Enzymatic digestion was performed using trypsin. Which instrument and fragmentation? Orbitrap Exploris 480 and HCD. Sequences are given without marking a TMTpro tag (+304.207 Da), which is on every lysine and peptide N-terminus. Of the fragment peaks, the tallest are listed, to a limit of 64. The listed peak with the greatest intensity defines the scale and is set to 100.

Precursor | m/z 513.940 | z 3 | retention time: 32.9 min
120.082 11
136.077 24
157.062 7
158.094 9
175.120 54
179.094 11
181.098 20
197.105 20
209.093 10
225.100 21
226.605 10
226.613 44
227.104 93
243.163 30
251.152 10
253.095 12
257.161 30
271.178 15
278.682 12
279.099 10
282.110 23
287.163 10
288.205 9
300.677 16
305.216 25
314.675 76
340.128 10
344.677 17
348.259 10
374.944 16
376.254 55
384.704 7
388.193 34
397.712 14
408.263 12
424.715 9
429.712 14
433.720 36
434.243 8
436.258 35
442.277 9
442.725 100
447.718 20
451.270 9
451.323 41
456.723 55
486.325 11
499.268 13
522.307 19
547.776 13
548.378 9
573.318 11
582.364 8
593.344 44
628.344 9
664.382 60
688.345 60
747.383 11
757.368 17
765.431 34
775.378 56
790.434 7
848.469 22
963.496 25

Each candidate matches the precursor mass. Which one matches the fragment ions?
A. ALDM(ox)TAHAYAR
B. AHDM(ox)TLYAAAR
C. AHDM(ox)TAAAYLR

(C)
The counts of b and y ions that match are 4 for A, 9 for B and 13 for C.

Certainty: confident, 99%
Fragment ions: 175.120: y(1)+ +R, 288.205: y(2)+ +L, 451.270: y(3)+ +Y, 522.307: y(4)+ +A, 593.344: y(5)+ +A, 664.382: y(6)+ +A, 765.431: y(7)+ +T, 376.254: b(1)+ +A, 257.161: b(2)++ +H, 628.344: b(3)+ +D, 314.675: b(3)++, 775.378: b(4)+ +M(ox), 388.193: b(4)++, 158.094: y(1)-NH3+, 271.178: y(2)-NH3+, 434.243: y(3)-NH3+, 848.469: y(8)-CH4SO+, 963.496: y(9)-CH4SO+, 757.368: b(4)-H2O+, 429.712: b(5)-H2O++, 348.259: a(1)+, 747.383: a(4)+, 136.077: imm Y, 305.216: cleaved tag